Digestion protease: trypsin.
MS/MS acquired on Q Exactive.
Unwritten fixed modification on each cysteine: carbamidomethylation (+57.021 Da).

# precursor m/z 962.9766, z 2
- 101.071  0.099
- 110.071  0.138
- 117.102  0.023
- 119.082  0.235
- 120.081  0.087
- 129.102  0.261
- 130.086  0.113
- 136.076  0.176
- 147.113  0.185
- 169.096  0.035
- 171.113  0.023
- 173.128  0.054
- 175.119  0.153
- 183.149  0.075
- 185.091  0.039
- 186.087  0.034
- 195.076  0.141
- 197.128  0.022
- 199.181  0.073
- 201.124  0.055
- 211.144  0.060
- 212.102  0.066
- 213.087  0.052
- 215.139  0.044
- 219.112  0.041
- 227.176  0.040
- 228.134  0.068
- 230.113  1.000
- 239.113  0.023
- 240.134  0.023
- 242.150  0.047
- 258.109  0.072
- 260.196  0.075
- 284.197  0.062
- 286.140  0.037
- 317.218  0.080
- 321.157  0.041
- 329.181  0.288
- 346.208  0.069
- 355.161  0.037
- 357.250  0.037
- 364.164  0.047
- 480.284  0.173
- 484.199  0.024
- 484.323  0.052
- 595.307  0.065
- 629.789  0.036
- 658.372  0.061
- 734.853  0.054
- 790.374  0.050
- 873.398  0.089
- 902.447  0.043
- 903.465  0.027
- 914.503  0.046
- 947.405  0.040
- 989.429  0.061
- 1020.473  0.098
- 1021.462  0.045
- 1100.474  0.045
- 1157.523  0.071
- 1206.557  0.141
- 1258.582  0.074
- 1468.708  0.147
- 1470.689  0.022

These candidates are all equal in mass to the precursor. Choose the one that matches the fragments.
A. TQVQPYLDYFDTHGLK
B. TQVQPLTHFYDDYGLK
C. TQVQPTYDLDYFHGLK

B - TQVQPLTHFYDDYGLK.

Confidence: confident, 99%
Peak annotations:
  101.071 Q immonium
  110.071 H immonium
  120.081 F immonium
  129.102 y1-H2O
  130.086 y1-NH3
  136.076 Y immonium
  147.113 y1
  171.113 int GL
  183.149 int PL-CO
  197.128 int LT-H2O
  211.144 int PL
  212.102 b2-H2O
  213.087 b2-NH3
  215.139 int LT
  228.134 int QV
  230.113 b2
  239.113 int TH
  260.196 y2
  317.218 y3
  329.181 b3
  480.284 y4
  595.307 y5
  629.789 y10++
  734.853 y12++
  790.374 y13-NH3++
  873.398 y7
  1020.473 y8
  1157.523 y9
  1258.582 y10
  1468.708 y12